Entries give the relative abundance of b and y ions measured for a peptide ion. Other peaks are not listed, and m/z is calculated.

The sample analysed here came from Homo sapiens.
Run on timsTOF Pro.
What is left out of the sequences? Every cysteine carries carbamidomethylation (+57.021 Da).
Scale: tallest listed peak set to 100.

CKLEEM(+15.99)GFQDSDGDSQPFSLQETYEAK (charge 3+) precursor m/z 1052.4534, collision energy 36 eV
347.1925 9 y3
402.2169 28 b3
491.2480 63 y8++
510.2558 8 y4
531.2595 49 b4
611.3035 37 y5
627.7601 68 b10++
656.8246 100 y11++
660.3021 37 b5
671.2761 22 b11++
720.8539 45 y12++
728.7896 40 b12++
740.3461 36 y6
757.3004 48 b13++
764.3699 40 y13++
807.3375 41 b6
814.8138 47 b14++
858.3298 67 b15++
864.3590 30 b7
868.4047 50 y7
922.3591 42 b16++
951.4236 8 y17++
970.8855 35 b17++
981.4888 44 y8
1008.9371 44 y18++
1011.4274 34 b8
1044.4197 35 b18++
1068.5208 37 y9
1072.9664 26 y19++
1087.9357 20 b19++
1139.4860 45 b9
1144.4778 32 b20++
1175.0114 27 y21++
1208.5071 29 b21++
1215.5892 55 y10
1254.5129 7 b10
1312.6420 72 y11
1323.5521 46 b23++
1440.7006 40 y12
1456.5719 7 b12

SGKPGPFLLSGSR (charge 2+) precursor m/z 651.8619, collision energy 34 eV
273.1557 15 b3
319.1725 11 y3
370.2085 25 b4
406.2045 25 y4
427.2299 14 b5
519.2885 28 y5
632.3726 16 y6
671.3511 17 b7
779.4410 17 y7
784.4352 13 b8
876.4938 15 y8
897.5193 14 b9
933.5153 33 y9
984.5513 10 b10
1030.5680 100 y10

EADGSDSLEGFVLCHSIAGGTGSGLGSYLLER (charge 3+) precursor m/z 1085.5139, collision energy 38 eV
304.1616 32 y2
417.2456 47 y3
504.2797 47 y9++
530.3297 42 y4
575.1943 40 b6
576.3064 62 y11++
662.2264 33 b7
683.8517 67 y14++
719.3702 91 y15++
775.3104 23 b8
780.4250 54 y6
819.4283 42 y17++
837.4465 68 y7
852.8621 41 b16++
904.3530 23 b9
909.4042 53 b17++
944.9227 51 b18++
950.5306 24 y8
1007.5520 52 y9
1024.5151 50 y20++
1074.0493 9 y21++
1094.5841 48 y10
1124.4948 42 b23++
1147.5835 52 y22++
1151.6055 33 y11
1176.0942 57 y23++
1240.6156 19 y24++
1252.6532 25 y12
1309.6747 62 y13
1340.6736 100 y26++
1366.6962 40 y14
1437.7333 30 y15
1527.7273 32 y30++

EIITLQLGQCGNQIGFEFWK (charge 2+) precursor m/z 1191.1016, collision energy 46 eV
243.1339 100 b2
333.1921 93 y2
457.2657 77 b4
698.4083 74 b6
756.3715 77 y5
811.4924 77 b7
813.3930 39 y6
926.4771 38 y7
996.5724 25 b9
1156.6030 18 b10
1168.5786 62 y9
1225.6000 59 y10
1385.6307 44 y11
1570.7107 89 y13

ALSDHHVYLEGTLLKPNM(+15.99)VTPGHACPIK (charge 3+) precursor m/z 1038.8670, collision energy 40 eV
357.2496 69 y3
517.2803 49 y4
524.2463 64 b5
588.3174 58 y5
661.3052 81 b6
662.3200 62 b12++
718.8621 84 b13++
719.3525 92 y13++
760.3737 72 b7
782.3978 84 y7
783.4000 66 y14++
839.4516 71 b15++
839.9420 100 y15++
879.4506 12 y8
887.9780 51 b16++
896.4841 45 y16++
923.4370 28 b8
1018.5172 71 b18++
1036.5210 67 b9
1040.0399 66 y19++
1118.5752 56 b20++
1437.6978 11 y13

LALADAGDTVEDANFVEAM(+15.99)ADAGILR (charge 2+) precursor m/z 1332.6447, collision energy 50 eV
288.2030 61 y2
298.2125 53 b3
369.2496 48 b4
401.2871 46 y3
458.3085 55 y4
484.2766 58 b5
529.3456 100 y5
555.3137 68 b6
612.3351 60 b7
644.3726 54 y6
715.4097 62 y7
727.3621 46 b8
828.4098 38 b9
862.4451 41 y8
927.4782 43 b10
933.4822 81 y9
1056.5208 45 b11
1062.5248 57 y10
1161.5933 57 y11
1171.5477 29 b12
1242.5848 22 b13
1308.6616 44 y12
1422.7046 11 y13
1493.7417 26 y14

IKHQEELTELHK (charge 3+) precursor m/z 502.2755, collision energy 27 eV
284.1717 68 y2
379.2452 18 b3
507.3038 56 b4
526.2984 26 y4
611.3273 39 b10++
627.3461 48 y5
632.3200 100 y10++
636.3464 11 b5
696.3675 57 y11++
740.4301 34 y6
765.3890 42 b6
869.4727 22 y7
878.4730 19 b7

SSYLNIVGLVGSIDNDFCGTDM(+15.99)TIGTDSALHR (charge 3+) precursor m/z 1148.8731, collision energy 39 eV
312.1779 63 y2
338.1347 36 b3
425.2619 55 y3
451.2187 49 b4
565.2617 89 b5
609.3008 65 y11++
678.3457 100 b6
698.3580 32 y6
777.4141 51 b7
825.8641 55 y15++
834.4356 37 b8
856.4272 65 y8
947.5197 35 b9
1013.9333 51 y18++
1046.5880 38 b10
1071.4468 60 y19++
1103.6095 8 b11
1127.9888 40 y20++
1171.5048 23 y21++
1200.0155 41 y22++
1249.5498 47 y23++
1306.0918 44 y24++
1334.6025 63 y25++
1384.1367 34 y26++
1440.6787 46 y27++
1497.7002 53 y28++
1554.2423 29 y29++

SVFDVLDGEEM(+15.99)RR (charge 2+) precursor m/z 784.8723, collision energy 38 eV
334.1761 66 b3
449.2031 89 b4
478.2555 28 y3
548.2715 52 b5
607.2980 45 y4
661.3555 76 b6
776.3825 47 b7
793.3621 100 y6
908.3890 21 y7
1021.4731 11 y8
1120.5415 37 y9

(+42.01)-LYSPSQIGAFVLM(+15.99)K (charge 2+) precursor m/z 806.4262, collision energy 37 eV
294.1482 100 y2
319.1652 93 b2
406.1973 29 b3
407.2323 73 y3
503.2500 40 b4
506.3007 49 y4
653.3691 44 y5
724.4062 58 y6
781.4277 59 y7
831.4247 44 b7
888.4462 23 b8
894.5117 34 y8
959.4833 18 b9
1022.5703 15 y9
1106.5516 33 b10
1109.6023 27 y10
1206.6552 28 y11
1293.6871 18 y12
1456.7505 25 y13